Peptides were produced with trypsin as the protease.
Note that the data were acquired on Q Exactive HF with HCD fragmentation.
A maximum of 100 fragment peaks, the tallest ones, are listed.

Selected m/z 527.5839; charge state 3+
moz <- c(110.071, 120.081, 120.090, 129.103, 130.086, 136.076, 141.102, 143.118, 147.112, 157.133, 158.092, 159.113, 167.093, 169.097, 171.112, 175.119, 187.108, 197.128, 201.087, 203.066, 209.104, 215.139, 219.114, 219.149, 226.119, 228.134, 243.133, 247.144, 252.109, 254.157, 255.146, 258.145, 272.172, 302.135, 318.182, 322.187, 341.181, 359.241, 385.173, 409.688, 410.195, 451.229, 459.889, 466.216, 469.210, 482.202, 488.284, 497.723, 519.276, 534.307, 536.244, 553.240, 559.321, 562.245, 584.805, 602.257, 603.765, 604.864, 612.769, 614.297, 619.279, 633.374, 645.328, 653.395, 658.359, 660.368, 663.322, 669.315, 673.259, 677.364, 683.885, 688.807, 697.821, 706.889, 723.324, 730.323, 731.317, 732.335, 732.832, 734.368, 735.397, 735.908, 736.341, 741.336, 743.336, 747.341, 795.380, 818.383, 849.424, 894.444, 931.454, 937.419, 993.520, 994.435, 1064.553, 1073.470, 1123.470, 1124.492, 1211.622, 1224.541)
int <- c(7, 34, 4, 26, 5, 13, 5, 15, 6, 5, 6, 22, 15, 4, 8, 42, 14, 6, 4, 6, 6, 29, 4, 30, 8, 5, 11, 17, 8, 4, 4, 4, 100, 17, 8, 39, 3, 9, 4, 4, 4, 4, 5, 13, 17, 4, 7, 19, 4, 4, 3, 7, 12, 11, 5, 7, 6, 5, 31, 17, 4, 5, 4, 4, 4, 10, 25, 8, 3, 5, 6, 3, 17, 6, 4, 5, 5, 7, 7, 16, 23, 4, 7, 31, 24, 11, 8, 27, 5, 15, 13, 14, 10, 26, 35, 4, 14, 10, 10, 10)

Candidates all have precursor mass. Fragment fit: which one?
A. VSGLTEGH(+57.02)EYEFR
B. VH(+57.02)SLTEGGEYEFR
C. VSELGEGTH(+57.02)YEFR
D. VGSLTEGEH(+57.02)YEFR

A fits best.

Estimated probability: 90%
Ions assigned:
110.071,imm. H
120.081,imm. F
136.076,imm. Y
158.092,y1-NH3
159.113,a2
169.097,b2-H2O
175.119,y1
187.108,b2
226.119,y3++
258.145,internal-SGL
322.187,y2
451.229,y3
469.210,y6++
482.202,internal-TEGH(+57.02)
497.723,y7++
553.240,y8-H2O++
562.245,y8++
603.765,y9-H2O++
612.769,y9++
614.297,y4
669.315,y10++
697.821,y11++
732.335,y12-H2O++
732.832,y12-NH3++
741.336,y12++
743.336,y5
937.419,y6
994.435,y7
1123.470,y8
1224.541,y9